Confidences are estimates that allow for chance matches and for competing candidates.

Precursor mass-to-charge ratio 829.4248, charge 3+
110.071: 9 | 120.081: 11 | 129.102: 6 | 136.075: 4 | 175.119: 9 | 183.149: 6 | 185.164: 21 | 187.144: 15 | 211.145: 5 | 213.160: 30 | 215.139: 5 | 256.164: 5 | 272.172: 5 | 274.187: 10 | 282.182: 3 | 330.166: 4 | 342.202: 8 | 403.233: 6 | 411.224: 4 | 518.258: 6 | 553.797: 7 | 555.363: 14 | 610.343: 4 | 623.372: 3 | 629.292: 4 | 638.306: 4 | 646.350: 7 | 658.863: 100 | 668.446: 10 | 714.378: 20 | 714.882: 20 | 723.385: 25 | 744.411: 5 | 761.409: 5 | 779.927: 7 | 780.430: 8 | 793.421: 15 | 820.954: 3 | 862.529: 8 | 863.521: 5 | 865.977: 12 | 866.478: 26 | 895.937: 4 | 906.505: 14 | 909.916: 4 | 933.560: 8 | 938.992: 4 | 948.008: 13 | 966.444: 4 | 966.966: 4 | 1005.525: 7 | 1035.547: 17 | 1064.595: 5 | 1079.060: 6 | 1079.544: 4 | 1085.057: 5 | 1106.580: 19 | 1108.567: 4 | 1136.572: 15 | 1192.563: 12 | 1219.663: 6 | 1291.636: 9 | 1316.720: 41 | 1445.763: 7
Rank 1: FGIGEQEREAASFMAGHLGLIPR
Confidence: probable, 90%
PTMs: none
Molecular formula: C110H172N32O32S
Bond coverage: 9 of 22
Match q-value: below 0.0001
Source protein: Deoxyguanosinetriphosphate triphosphohydrolase (Amuc_1847, B2UN51)
Taxon: Akkermansia muciniphila
Observed mass: 2485.253 Da
Order not fixed by the main ion series: F1-I3, G4-S12, G16-H17, G19-I21
Matched peaks:
110.071: 9 (immonium H) | 120.081: 11 (immonium F) | 129.102: 6 (?) | 136.075: 4 (?) | 175.119: 9 (y1) | 183.149: 6 (?) | 185.164: 21 (?) | 187.144: 15 (?) | 211.145: 5 (?) | 213.160: 30 (?) | 215.139: 5 (?) | 256.164: 5 (?) | 272.172: 5 (y2) | 274.187: 10 (?) | 282.182: 3 (?) | 330.166: 4 (?) | 342.202: 8 (?) | 403.233: 6 (?) | 411.224: 4 (?) | 518.258: 6 (?) | 553.797: 7 (?) | 555.363: 14 (y5) | 610.343: 4 (?) | 623.372: 3 (?) | 629.292: 4 (b12-H2O^2) | 638.306: 4 (b12^2) | 646.350: 7 (?) | 658.863: 100 (?) | 668.446: 10 (y6) | 714.378: 20 (?) | 714.882: 20 (?) | 723.385: 25 (?) | 744.411: 5 (?) | 761.409: 5 (?) | 779.927: 7 (?) | 780.430: 8 (?) | 793.421: 15 (?) | 820.954: 3 (?) | 862.529: 8 (y8) | 863.521: 5 (?) | 865.977: 12 (?) | 866.478: 26 (?) | 895.937: 4 (?) | 906.505: 14 (?) | 909.916: 4 (b17^2) | 933.560: 8 (y9) | 938.992: 4 (?) | 948.008: 13 (?) | 966.444: 4 (b18^2) | 966.966: 4 (?) | 1005.525: 7 (?) | 1035.547: 17 (?) | 1064.595: 5 (y10) | 1079.060: 6 (?) | 1079.544: 4 (?) | 1085.057: 5 (y20^2) | 1106.580: 19 (?) | 1108.567: 4 (?) | 1136.572: 15 (?) | 1192.563: 12 (?) | 1219.663: 6 (?) | 1291.636: 9 (?) | 1316.720: 41 (?) | 1445.763: 7 (?)
Probably co-isolated: VLEPLAELFKDEVR (2+, m/z 829.47): 213.160 = b2; 274.187 = y2; 342.202 = b3; 403.233 = y3; 518.258 = y4; 646.350 = y5; 793.421 = y6; 906.505 = y7; 1035.547 = y8; 1106.580 = y9; 1219.663 = y10; 1316.720 = y11; 1445.763 = y12

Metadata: Sample organism: Akkermansia muciniphila ATCC BAA-835. The sample: strain: MucT (ATCC BAA-835); material: cells; medium: basal medium; treatment: vehicle control; time: 12 h. Enzymatic digestion was performed using trypsin. The peptide ions were fragmented by HCD; the mass spectrometer was Orbitrap Exploris 480.